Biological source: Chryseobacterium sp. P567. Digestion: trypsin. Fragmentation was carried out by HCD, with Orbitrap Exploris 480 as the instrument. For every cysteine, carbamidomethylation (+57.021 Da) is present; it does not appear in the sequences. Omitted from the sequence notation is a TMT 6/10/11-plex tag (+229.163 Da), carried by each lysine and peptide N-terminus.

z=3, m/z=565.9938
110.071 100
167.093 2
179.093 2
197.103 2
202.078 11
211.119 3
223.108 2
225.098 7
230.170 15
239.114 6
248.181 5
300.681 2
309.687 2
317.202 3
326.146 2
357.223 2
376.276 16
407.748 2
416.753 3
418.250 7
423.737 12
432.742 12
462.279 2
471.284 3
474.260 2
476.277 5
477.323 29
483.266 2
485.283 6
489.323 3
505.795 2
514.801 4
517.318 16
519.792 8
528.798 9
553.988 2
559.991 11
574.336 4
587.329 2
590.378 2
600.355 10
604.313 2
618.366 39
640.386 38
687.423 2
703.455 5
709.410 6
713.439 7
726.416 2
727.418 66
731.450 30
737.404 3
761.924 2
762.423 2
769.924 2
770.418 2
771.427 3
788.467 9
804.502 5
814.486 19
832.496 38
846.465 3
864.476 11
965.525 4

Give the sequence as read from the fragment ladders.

The precursor at m/z 565.9938 with charge 3+ has a neutral mass of 1694.960 Da.

Stepping through the y ions from the C-terminus, beginning from water plus a proton (19.018):
y1 376.276: +357.258 = K(+229.16)
y2 477.323: +101.047 = T
y3 640.386: +163.063 = Y
y4 727.418: +87.032 = S
y5 864.476: +137.058 = H
y6 965.525: +101.049 = T
Intact peptide (MH+) less the final y ion: 730.44 = residues left unassigned

b series read N-terminus first; origin at a proton (1.007):
b1 317.202: +316.195 = S with the terminal +229.16
b2 418.250: +101.048 = T
b3 517.318: +99.068 = V
b4 618.366: +101.048 = T
b5 731.450: +113.084 = L/I
b6 832.496: +101.046 = T

So the match is STVTLTHSYTK, and its mass works out to 1694.961 Da. The ladders do not distinguish L from I.

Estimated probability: 0.99
Peaks accounted for: imm H 110.071; internal HS-CO 197.103; internal TH-CO 211.119; internal HS 225.098; intact tag 230.170; internal TH 239.114; b1 317.202; internal THS 326.146; y1 376.276; b2 418.250; y5-H2O(2+) 423.737; y5(2+) 432.742; y6-H2O(2+) 474.260; b7-H2O(2+) 476.277; y2 477.323; y6(2+) 483.266; b7(2+) 485.283; a3 489.323; b3 517.318; b8-H2O(2+) 519.792; b8(2+) 528.798; p-H2O(3+) 559.991; b4-H2O 600.355; b4 618.366; y3 640.386; a5 703.455; y4-H2O 709.410; b5-H2O 713.439; y4 727.418; b5 731.450; a6 804.502; b6-H2O 814.486; b6 832.496; y5-H2O 846.465; y5 864.476; y6 965.525